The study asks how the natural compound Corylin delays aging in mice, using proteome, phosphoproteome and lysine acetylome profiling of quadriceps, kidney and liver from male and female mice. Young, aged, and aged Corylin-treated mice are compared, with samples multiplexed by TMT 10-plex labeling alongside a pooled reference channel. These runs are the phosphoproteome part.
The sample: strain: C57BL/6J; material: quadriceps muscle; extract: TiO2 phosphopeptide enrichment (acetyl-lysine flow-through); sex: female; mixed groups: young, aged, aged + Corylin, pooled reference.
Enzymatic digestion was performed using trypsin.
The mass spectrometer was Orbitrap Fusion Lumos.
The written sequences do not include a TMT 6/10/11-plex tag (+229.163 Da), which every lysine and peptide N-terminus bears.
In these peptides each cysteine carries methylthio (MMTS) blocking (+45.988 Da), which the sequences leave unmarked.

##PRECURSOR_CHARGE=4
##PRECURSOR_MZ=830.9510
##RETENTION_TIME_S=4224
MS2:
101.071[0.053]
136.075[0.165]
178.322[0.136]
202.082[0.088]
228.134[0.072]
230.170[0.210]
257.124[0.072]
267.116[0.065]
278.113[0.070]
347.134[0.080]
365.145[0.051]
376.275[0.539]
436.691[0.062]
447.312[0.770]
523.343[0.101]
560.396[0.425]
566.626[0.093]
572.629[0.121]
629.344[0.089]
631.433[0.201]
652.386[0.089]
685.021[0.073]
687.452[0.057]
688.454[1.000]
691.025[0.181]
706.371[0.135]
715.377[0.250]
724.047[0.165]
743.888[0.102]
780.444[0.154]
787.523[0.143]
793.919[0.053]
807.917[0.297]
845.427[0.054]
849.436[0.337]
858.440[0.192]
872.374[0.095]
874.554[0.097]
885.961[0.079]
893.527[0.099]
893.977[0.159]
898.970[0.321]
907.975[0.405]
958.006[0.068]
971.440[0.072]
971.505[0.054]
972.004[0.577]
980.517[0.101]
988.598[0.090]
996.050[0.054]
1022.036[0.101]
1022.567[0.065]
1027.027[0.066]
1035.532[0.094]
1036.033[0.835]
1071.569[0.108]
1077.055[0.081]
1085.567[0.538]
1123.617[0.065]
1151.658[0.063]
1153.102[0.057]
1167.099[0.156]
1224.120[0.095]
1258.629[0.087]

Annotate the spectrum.
y1 +K = 376.275, y2 +A = 447.312, y3 +L = 560.396, y4 +A = 631.433, y5 +G = 688.454, y6 +V = 787.523, y7 +S = 874.554, y8 +N = 988.598, y9 +Y = 1151.658, b4 = 629.344, b5 +Y[Phospho] = 872.374, b6 +V = 971.440, b8++ +TK = 715.377, b9++ +G = 743.888, b10++ +Q = 807.917, b11++ +T = 858.440, b12++ +V = 907.975, b13++ +Q = 972.004, b14++ +Q = 1036.033, b15++ +V = 1085.567, b16++ +Y = 1167.099, b17++ +N = 1224.120, b8-H2O++ = 706.371, b11-H2O++ = 849.436, b12-H2O++ = 898.970, b14-H2O++ = 1027.027, b15-NH3++ = 1077.055, b18-H2O++ = 1258.629, internal NS = 202.082, internal VQ = 228.134, internal QQ = 257.124, internal YN = 278.113, internal YNS-H2O = 347.134, internal YNS = 365.145, Q immonium = 101.071, Y immonium = 136.075, intact tag = 230.170

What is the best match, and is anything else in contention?
VGNEY[Phospho]VTKGQTVQQVYNSVGALAK (near certain)

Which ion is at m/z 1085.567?
The signal at m/z 1085.567 is annotated b15++: the first 15 residues (VGNEYVTKGQTVQQV), charge 2+.